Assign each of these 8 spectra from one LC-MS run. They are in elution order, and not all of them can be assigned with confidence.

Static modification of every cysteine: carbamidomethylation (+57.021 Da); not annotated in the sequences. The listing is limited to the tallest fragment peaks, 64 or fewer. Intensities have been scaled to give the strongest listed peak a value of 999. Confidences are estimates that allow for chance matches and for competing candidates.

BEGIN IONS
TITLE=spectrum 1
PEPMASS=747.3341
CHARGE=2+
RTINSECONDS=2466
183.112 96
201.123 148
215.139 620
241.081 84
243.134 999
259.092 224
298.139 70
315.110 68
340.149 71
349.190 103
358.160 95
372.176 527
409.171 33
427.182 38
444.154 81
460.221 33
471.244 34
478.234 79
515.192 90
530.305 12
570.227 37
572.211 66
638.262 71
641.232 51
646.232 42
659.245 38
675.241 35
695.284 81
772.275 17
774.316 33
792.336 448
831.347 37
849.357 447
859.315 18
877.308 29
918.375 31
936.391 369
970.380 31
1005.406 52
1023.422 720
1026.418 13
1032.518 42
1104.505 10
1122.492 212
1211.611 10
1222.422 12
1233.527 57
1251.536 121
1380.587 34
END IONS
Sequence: IEEVSSGPGCEAMK
P(correct): 0.99
Measured neutral mass: 1492.654 Da
Annotated peaks:
215.139 a2
241.081 internal EE-18
243.134 b2
259.092 internal EE
315.110 internal PGC
340.149 internal EEV-18
349.190 y3
358.160 internal EEV
372.176 b3
444.154 internal PGCE
460.221 y4-18
471.244 b4
478.234 y4
515.192 internal PGCEA
638.262 y5
646.232 internal PGCEAM
695.284 y6
792.336 y7
831.347 y8-18
849.357 y8
918.375 y9-18
936.391 y9
1005.406 y10-18
1023.422 y10
1122.492 y11
1233.527 y12-18
1251.536 y12
1380.587 y13

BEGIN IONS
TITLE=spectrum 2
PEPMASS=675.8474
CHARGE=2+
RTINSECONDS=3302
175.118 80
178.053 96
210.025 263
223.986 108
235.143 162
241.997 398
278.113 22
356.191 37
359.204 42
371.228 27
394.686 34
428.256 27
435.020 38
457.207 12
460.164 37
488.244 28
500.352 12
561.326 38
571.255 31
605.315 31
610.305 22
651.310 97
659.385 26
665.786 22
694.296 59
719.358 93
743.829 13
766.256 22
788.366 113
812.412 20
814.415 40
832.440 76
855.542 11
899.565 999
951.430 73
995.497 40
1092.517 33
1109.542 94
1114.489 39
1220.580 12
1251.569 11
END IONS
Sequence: LQNYINSEEIK
P(correct): 0.90
Measured neutral mass: 1349.680 Da
Annotated peaks:
356.191 b3
371.228 y3-18
605.315 y5
610.305 y10-18(2+)
719.358 y6
814.415 y7-18
832.440 y7
995.497 y8
1092.517 y9-17
1109.542 y9
1220.580 y10-17

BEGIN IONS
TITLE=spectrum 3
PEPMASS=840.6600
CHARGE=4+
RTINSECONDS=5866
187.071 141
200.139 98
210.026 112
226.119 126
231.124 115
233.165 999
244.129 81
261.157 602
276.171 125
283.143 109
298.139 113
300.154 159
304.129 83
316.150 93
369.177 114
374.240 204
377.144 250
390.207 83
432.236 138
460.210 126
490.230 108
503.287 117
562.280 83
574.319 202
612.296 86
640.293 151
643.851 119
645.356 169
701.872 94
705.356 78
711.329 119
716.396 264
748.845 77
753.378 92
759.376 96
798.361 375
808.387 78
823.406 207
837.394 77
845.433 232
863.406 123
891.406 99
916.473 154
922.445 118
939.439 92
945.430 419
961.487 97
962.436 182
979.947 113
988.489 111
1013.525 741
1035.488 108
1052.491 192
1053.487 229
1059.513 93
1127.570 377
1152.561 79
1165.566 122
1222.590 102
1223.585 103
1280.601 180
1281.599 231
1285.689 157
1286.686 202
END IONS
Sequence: FLEDAKHFYASEGFTVDFKNPAEAAAEINK
P(correct): 0.99
Measured neutral mass: 3358.611 Da
Annotated peaks:
187.071 internal DA
200.139 internal AK
233.165 a2
244.129 y2-17
261.157 b2
276.171 internal FK
298.139 internal PAE
316.150 internal TVD
369.177 internal PAEA
374.240 y3
503.287 y4
574.319 y5
645.356 y6
701.872 y13(2+)
711.329 b12-17(2+)
716.396 y7
759.376 y14(2+)
823.406 b7-18
845.433 y8
863.406 b15-18(2+)
916.473 y9
961.487 y18(2+)
988.489 b8
1013.525 y10
1127.570 y11
1222.590 b10
1223.585 b10 M+1

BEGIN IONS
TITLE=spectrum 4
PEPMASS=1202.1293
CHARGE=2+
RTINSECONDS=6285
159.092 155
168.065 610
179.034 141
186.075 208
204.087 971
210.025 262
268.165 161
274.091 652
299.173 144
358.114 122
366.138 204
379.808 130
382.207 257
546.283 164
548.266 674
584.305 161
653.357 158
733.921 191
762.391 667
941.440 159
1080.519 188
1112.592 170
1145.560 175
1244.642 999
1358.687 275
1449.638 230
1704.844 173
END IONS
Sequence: NALTLSAFQVNPGSQITINTEGK
P(correct): 0.60
Measured neutral mass: 2402.244 Da
Annotated peaks:
299.173 b3
382.207 b4-18
548.266 y5
584.305 internal PGSQIT
653.357 b7-18
762.391 y7
1244.642 y12
1358.687 y13

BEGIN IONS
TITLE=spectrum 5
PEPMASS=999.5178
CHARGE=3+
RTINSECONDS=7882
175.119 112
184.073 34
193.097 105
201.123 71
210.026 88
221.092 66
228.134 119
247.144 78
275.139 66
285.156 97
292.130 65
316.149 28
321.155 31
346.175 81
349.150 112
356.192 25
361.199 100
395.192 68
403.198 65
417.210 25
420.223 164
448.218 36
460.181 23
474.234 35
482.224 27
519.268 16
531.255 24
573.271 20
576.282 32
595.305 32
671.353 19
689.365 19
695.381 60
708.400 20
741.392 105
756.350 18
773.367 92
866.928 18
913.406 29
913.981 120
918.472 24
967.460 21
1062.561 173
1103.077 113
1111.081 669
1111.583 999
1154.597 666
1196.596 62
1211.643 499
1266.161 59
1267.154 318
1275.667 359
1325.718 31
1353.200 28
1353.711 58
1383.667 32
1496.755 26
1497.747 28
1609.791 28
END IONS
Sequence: GYAGVQISPPAESILLTSPWRPWWER
P(correct): 0.90
Measured neutral mass: 2995.532 Da
Annotated peaks:
175.119 y1
193.097 a2
221.092 b2
228.134 internal AGV
285.156 internal GVQ
292.130 b3
321.155 a4
349.150 b4
356.192 internal AGVQ
395.192 internal PPAE
420.223 a5
448.218 b5
482.224 internal PPAES
576.282 b6
595.305 internal PPAESI
671.353 b7-18
689.365 b7
756.350 y5-17
773.367 y5
913.981 y14(2+)
1062.561 y17(2+)
1111.081 y18(2+)
1111.583 y18(2+) M+1
1154.597 y19(2+)
1266.161 y21-18(2+)
1353.200 y23(2+)
1353.711 y23(2+) M+1
1383.667 y10-17
1496.755 y11-17
1497.747 y11-17 M+1

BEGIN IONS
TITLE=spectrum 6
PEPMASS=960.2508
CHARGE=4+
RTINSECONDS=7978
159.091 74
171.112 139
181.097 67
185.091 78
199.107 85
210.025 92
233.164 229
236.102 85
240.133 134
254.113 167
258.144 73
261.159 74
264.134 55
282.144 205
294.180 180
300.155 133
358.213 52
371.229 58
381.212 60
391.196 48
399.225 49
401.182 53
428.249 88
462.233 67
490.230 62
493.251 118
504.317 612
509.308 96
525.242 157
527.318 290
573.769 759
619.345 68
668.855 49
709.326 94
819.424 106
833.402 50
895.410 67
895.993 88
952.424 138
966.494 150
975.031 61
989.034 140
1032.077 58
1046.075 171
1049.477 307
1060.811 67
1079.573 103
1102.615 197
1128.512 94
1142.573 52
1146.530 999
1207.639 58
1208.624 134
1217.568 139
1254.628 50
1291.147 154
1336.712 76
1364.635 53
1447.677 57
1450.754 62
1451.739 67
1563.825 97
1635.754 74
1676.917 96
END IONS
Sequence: AVEKVPVLLGVTNHEFGWILPSSFAPPGWSEGFNR
P(correct): 0.90
Measured neutral mass: 3836.974 Da
Annotated peaks:
159.091 imm. W
171.112 b2
185.091 internal PS
240.133 internal EK-18
258.144 internal EK
282.144 b3-18
300.155 b3
371.229 internal LGVT
428.249 b4
490.230 internal PSSFA
493.251 y4
509.308 b5-18
525.242 y9(2+)
527.318 b5
573.769 y10(2+)
709.326 y6
895.410 y7
895.993 b17(2+)
952.424 y8
989.034 b18(2+)
1049.477 y9
1128.512 y10-18
1146.530 y10
1217.568 y11
1364.635 y12
1635.754 y15

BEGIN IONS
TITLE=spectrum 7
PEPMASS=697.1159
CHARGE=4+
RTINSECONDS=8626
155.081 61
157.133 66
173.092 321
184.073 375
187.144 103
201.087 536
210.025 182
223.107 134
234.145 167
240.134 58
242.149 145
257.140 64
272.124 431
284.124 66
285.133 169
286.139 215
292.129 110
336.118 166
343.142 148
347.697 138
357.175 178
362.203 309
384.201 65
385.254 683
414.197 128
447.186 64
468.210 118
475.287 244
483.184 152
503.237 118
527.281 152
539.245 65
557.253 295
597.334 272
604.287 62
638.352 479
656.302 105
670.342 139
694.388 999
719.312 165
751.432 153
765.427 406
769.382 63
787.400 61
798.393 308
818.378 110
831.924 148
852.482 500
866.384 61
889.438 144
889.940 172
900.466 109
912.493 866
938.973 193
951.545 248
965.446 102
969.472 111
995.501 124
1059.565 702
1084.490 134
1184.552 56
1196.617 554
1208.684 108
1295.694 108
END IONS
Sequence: QKDSNTLLSPMNTFGSLVTLYLGASK
P(correct): 0.90
Measured neutral mass: 2784.434 Da
Annotated peaks:
173.092 y4-17(2+)
234.145 y2
240.134 b2-17
242.149 internal LGA
292.129 internal FGS
343.142 internal PMN
362.203 y4
475.287 y5
638.352 y6
656.302 b6-18
751.432 y7
769.382 b7-18
787.400 b7
852.482 y8
900.466 b8
951.545 y9
1208.684 y12

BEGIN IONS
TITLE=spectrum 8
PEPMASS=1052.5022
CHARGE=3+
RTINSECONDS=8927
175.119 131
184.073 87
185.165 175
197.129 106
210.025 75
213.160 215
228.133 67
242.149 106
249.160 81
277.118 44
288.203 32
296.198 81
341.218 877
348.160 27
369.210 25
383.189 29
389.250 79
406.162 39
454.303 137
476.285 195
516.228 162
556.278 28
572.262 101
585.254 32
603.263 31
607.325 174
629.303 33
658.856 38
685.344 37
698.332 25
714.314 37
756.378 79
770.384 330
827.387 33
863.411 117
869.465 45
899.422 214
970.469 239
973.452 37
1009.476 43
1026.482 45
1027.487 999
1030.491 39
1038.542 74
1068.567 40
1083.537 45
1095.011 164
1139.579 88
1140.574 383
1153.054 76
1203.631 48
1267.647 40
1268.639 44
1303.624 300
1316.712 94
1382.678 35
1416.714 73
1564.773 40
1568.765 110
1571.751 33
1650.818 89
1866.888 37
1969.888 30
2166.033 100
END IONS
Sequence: FEEM[Oxidation]SIVPVVYNYWDQAAQIALHMER
P(correct): 0.90
Measured neutral mass: 3154.485 Da
Annotated peaks:
175.119 y1
277.118 b2
406.162 b3
572.262 y4
685.344 y5
756.378 y6
869.465 y7
1030.491 b9-18
1068.567 y9
1139.579 y10
1267.647 y11
1268.639 y11 M+1
1382.678 y12
1568.765 y13

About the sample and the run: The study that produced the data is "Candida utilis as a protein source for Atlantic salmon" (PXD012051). The sample was sourced from Salmo salar. Conditions of this sample: material: blood plasma. Proteins were subjected to digestion with trypsin. The spectra were recorded on Q Exactive.